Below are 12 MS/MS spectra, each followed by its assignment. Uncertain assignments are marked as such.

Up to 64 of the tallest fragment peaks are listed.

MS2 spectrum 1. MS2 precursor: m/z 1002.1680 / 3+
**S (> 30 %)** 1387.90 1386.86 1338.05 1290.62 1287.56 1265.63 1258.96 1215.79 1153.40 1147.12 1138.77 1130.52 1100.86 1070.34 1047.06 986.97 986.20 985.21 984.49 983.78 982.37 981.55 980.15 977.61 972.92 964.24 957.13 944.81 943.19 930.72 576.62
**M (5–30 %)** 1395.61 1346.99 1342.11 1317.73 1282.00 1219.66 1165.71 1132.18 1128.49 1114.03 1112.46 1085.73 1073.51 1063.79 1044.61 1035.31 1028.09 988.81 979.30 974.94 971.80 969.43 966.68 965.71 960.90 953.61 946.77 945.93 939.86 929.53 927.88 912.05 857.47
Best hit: FPDAANLELESAGAPSVAAFEELVSASVGR
Confidence: about even
Precursor neutral mass: 3003.482 Da
Labelled peaks: [(576.62, "y6"), (1138.77, "y23^2+"), (971.80, "b9"), (1100.86, "b10"), (1386.86, "b14"), (980.15, "b20^2+"), (1044.61, "b21^2+"), (1165.71, "b23^2+"), (1338.05, "b27^2+"), (1258.96, "b25^2+ or b12"), (1387.90, "b14 13C")]

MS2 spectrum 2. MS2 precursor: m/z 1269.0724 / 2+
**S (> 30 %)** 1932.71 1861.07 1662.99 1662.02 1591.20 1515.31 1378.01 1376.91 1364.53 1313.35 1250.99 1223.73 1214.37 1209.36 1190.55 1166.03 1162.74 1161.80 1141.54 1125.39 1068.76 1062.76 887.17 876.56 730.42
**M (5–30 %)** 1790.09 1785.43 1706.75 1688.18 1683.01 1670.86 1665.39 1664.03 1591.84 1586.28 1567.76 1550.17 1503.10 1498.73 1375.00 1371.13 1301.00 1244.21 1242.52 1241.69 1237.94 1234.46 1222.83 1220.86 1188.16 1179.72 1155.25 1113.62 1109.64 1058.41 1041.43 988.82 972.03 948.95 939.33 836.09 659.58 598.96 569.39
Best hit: SIFEEAAQADVTDGDDLYTWYK
Confidence: highly likely
Modifications: none
Monoisotopic mass: 2536.1282 Da
Precursor neutral mass: 2536.130 Da
Labelled peaks: [(988.82, "y7"), (1376.91, "y11"), (1662.02, "y14"), (1790.09, "y15"), (1861.07, "y16"), (876.56, "b8"), (1062.76, "b10"), (1161.80, "b11"), (659.58, "b6-H2O"), (1162.74, "b11 13C"), (1378.01, "y11 13C")]

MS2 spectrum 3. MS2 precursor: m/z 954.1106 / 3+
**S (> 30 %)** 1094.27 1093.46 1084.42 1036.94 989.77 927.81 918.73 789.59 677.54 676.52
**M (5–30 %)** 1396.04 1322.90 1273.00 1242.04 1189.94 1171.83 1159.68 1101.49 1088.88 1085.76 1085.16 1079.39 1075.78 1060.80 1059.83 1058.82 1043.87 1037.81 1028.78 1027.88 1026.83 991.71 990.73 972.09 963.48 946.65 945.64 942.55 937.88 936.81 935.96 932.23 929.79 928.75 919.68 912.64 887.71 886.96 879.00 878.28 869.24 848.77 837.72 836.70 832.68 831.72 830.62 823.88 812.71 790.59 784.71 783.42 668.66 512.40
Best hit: NDDEDAKEELYSYVTVAELPAEGFR
Confidence: highly likely
Modifications: none
Monoisotopic mass: 2859.3087 Da
Precursor neutral mass: 2859.310 Da
Labelled peaks: [(676.52, "y6"), (789.59, "y7"), (918.73, "y8"), (989.77, "y9"), (1088.88, "y10"), (1189.94, "y11"), (1101.49, "y19^2+"), (1159.68, "b10"), (1322.90, "b11"), (836.70, "b14^2+"), (886.96, "b15^2+"), (936.81, "b16^2+"), (972.09, "b17^2+"), (1036.94, "b18^2+"), (1093.46, "b19^2+"), (1242.04, "b22^2+"), (1171.83, "y11-H2O"), (927.81, "b16-H2O^2+"), (1084.42, "b19-H2O^2+"), (677.54, "y6 13C"), (790.59, "y7 13C"), (919.68, "y8 13C"), (990.73, "y9 13C")]

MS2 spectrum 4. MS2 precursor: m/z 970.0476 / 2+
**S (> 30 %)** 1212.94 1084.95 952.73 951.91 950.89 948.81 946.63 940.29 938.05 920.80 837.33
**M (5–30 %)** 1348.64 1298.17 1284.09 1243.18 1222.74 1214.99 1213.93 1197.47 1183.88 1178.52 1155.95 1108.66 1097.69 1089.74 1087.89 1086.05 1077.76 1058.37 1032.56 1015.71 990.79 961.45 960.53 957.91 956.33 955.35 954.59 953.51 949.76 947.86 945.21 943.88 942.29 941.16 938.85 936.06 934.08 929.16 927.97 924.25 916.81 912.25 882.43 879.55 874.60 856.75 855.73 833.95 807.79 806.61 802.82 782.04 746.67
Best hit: IVLVGSSAGAPIAGSAVDQVK
Confidence: highly likely
Modifications: none
Monoisotopic mass: 1938.0786 Da
Precursor neutral mass: 1938.081 Da
Labelled peaks: [(746.67, "y7"), (874.60, "y9"), (1084.95, "y11"), (1155.95, "y12"), (1212.94, "y13"), (807.79, "y18^2+"), (855.73, "b10"), (952.73, "b11"), (961.45, "p-H2O^2+"), (1086.05, "y11 13C"), (1213.93, "y13 13C")]

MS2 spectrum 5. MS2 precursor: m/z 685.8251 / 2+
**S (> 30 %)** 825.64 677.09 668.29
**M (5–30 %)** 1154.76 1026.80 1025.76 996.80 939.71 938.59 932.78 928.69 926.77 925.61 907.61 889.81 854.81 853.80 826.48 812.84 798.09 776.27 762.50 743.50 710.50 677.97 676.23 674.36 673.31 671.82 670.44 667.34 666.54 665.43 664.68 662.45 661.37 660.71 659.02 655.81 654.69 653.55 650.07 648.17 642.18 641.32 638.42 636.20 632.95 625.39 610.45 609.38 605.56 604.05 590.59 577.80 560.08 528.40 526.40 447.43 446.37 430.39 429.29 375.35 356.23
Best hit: SEESLDTYATVR
Confidence: almost certain
Modifications: none
Monoisotopic mass: 1369.6361 Da
Precursor neutral mass: 1369.636 Da
Labelled peaks: [(375.35, "y3"), (446.37, "y4"), (609.38, "y5"), (710.50, "y6"), (825.64, "y7"), (938.59, "y8"), (1025.76, "y9"), (1154.76, "y10"), (577.80, "y10^2+"), (661.37, "b6"), (762.50, "b7"), (925.61, "b8"), (429.29, "y4-NH3"), (528.40, "b5-H2O"), (907.61, "b8-H2O"), (677.09, "p-H2O^2+"), (610.45, "y5 13C"), (826.48, "y7 13C"), (1026.80, "y9 13C")]

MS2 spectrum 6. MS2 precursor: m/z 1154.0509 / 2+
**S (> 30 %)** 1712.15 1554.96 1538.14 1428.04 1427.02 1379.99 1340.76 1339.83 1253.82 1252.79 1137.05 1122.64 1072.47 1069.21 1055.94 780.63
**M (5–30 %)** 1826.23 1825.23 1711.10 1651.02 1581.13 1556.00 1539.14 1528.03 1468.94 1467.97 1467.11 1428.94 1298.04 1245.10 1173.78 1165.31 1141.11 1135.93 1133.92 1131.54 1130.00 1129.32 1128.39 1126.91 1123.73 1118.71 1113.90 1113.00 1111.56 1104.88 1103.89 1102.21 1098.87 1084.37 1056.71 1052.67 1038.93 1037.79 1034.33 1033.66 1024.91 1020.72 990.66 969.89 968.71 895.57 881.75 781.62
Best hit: GLAAGLNGVQSSPM[Oxidation]IDGEGFDGAK
Confidence: highly likely
Modifications: oxidation on M14
Monoisotopic mass: 2306.0849 Da
Precursor neutral mass: 2306.087 Da
Labelled peaks: [(780.63, "y8"), (895.57, "y9"), (1252.79, "y12"), (1339.83, "y13"), (1427.02, "y14"), (1554.96, "y15"), (1711.10, "y17"), (1069.21, "y22^2+"), (881.75, "b10"), (968.71, "b11"), (1528.03, "b16"), (990.66, "y10-H2O"), (1037.79, "b12-H2O"), (781.62, "y8 13C"), (1253.82, "y12 13C"), (1340.76, "y13 13C"), (1428.04, "y14 13C"), (1556.00, "y15 13C")]

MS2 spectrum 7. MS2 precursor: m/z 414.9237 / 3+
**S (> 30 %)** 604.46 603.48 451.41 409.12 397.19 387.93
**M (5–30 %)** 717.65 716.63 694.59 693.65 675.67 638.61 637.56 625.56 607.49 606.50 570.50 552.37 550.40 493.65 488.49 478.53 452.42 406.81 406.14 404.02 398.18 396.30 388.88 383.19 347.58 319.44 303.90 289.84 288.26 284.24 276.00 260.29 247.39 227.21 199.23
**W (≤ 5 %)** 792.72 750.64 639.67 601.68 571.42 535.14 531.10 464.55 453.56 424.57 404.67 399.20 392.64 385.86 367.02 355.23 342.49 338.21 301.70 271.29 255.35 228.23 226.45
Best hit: KGPIPLSVYLR
Confidence: almost certain
Modifications: none
Monoisotopic mass: 1241.7496 Da
Precursor neutral mass: 1241.749 Da
Labelled peaks: [(288.26, "y2"), (451.41, "y3"), (550.40, "y4"), (276.00, "y4^2+"), (637.56, "y5"), (319.44, "y5^2+"), (750.64, "y6"), (396.30, "b4"), (247.39, "b5^2+"), (606.50, "b6"), (303.90, "b6^2+"), (693.65, "b7"), (347.58, "b7^2+"), (792.72, "b8"), (397.19, "b8^2+"), (478.53, "b9^2+"), (387.93, "b8-H2O^2+"), (255.35, "a3"), (409.12, "p-H2O^3+"), (452.42, "y3 13C"), (607.49, "b6 13C"), (638.61, "y5 13C"), (694.59, "b7 13C")]

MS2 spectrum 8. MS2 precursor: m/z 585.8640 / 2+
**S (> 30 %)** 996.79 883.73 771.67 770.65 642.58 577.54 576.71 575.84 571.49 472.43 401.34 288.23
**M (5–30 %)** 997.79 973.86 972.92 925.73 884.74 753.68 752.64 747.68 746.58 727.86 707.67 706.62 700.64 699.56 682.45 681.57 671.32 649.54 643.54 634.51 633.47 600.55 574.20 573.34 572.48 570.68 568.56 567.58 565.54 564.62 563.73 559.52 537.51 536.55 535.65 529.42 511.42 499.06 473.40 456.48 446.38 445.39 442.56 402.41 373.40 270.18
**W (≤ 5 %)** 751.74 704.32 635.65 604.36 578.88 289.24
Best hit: SSLIQAVALLR
Confidence: almost certain
Modifications: none
Monoisotopic mass: 1169.7132 Da
Precursor neutral mass: 1169.713 Da
Labelled peaks: [(472.43, "y4"), (571.49, "y5"), (642.58, "y6"), (770.65, "y7"), (883.73, "y8"), (442.56, "y8^2+"), (996.79, "y9"), (499.06, "y9^2+"), (529.42, "b5"), (600.55, "b6"), (699.56, "b7"), (270.18, "b3-H2O"), (511.42, "b5-H2O"), (681.57, "b7-H2O"), (373.40, "a4"), (288.23, "b3 or y2"), (401.34, "b4 or y3"), (576.71, "p-H2O^2+"), (473.40, "y4 13C"), (572.48, "y5 13C"), (643.54, "y6 13C"), (700.64, "b7 13C"), (771.67, "y7 13C"), (884.74, "y8 13C"), (997.79, "y9 13C")]

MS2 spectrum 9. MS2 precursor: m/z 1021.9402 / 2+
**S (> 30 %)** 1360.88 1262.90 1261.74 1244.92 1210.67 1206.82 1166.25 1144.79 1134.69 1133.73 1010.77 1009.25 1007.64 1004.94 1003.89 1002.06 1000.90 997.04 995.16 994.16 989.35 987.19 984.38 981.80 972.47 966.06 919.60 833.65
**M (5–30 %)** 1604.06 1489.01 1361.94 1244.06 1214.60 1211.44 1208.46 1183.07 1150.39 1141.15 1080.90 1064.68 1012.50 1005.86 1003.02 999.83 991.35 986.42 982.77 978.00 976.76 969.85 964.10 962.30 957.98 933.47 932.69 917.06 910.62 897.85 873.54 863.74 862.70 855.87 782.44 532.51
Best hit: YFEDQVQNGEWDEVER
Confidence: almost certain
Modifications: none
Monoisotopic mass: 2041.8654 Da
Precursor neutral mass: 2041.866 Da
Labelled peaks: [(532.51, "y4"), (833.65, "y6"), (1133.73, "y9"), (1261.74, "y10"), (1360.88, "y11"), (1489.01, "y12"), (782.44, "b6"), (910.62, "b7"), (1210.67, "b10"), (1007.64, "b8-NH3"), (1064.68, "b9-NH3"), (1134.69, "y9 13C"), (1262.90, "y10 13C"), (1361.94, "y11 13C")]

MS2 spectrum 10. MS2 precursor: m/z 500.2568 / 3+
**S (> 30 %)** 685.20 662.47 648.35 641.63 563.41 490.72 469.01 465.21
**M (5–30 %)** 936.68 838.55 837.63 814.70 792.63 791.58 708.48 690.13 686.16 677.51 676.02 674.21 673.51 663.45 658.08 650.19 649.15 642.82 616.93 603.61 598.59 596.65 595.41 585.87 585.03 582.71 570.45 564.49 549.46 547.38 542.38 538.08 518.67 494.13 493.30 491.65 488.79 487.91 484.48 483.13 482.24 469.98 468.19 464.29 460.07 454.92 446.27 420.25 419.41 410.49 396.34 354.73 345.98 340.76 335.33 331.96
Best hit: TLHNELEVVEGMK
Confidence: almost certain
Modifications: none
Monoisotopic mass: 1497.7497 Da
Precursor neutral mass: 1497.749 Da
Labelled peaks: [(335.33, "y3"), (464.29, "y4"), (563.41, "y5"), (662.47, "y6"), (331.96, "y6^2+"), (791.58, "y7"), (396.34, "y7^2+"), (595.41, "b5"), (708.48, "b6"), (354.73, "b6^2+"), (419.41, "b7^2+"), (936.68, "b8"), (469.01, "b8^2+"), (518.67, "b9^2+"), (446.27, "y4-H2O"), (410.49, "b7-H2O^2+"), (564.49, "y5 13C"), (663.45, "y6 13C"), (792.63, "y7 13C")]

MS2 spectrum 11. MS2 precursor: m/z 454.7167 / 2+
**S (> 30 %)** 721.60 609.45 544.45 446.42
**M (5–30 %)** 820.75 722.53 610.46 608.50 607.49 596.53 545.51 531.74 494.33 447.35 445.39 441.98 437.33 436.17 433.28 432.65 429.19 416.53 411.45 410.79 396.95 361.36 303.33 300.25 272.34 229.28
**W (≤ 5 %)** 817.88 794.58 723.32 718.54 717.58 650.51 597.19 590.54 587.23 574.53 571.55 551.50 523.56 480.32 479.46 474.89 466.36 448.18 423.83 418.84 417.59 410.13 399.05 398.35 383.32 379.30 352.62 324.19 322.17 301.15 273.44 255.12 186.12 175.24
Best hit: WLDDGFR
Confidence: almost certain
Modifications: none
Monoisotopic mass: 907.4188 Da
Precursor neutral mass: 907.419 Da
Labelled peaks: [(175.24, "y1"), (379.30, "y3"), (494.33, "y4"), (609.45, "y5"), (300.25, "b2"), (587.23, "b5"), (361.36, "y3-H2O"), (272.34, "a2"), (610.46, "y5 13C")]

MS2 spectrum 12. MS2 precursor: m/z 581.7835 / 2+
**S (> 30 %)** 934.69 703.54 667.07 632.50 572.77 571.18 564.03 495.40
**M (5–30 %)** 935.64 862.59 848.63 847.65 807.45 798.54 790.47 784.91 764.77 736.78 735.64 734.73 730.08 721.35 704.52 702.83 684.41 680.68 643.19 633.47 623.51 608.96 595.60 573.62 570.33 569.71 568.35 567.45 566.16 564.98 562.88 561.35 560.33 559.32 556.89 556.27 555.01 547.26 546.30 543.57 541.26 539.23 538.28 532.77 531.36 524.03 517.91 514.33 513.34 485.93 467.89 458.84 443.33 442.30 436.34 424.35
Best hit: EVSGSAPVDSSK
Confidence: almost certain
Modifications: none
Monoisotopic mass: 1161.5513 Da
Precursor neutral mass: 1161.552 Da
Labelled peaks: [(436.34, "y4"), (632.50, "y6"), (703.54, "y7"), (790.47, "y8"), (847.65, "y9"), (934.69, "y10"), (467.89, "y10^2+"), (531.36, "b6"), (442.30, "b5-H2O"), (513.34, "b6-H2O"), (572.77, "p-H2O^2+"), (514.33, "b6-H2O 13C"), (633.47, "y6 13C"), (704.52, "y7 13C"), (848.63, "y9 13C"), (935.64, "y10 13C")]

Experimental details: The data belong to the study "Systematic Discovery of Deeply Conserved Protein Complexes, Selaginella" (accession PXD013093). Organism(s): Selaginella moellendorffii. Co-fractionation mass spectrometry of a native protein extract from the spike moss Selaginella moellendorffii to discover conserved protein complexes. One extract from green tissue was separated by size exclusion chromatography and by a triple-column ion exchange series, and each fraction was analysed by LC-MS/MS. Digestion protease: trypsin. Instrument | Orbitrap Fusion Lumos. Fragment masses are of low resolution, good to about 0.5 m/z.